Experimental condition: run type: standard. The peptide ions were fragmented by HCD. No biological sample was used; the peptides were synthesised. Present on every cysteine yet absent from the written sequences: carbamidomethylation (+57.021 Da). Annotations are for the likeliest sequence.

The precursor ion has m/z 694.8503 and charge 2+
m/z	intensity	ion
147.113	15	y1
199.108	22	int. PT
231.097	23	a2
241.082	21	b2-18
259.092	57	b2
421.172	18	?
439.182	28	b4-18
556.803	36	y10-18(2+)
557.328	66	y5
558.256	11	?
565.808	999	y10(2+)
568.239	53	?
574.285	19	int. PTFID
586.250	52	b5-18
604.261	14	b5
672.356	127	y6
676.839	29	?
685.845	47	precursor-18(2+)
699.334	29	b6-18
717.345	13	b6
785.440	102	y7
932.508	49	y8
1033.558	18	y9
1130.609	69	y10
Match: EEPTFIDPEAIK - 99%
Mods: none | Molecular formula: C63H97N13O22 | Precursor mass error: -0.8 ppm | Bond coverage: 7 of 11 | Neutral mass: 1387.686 Da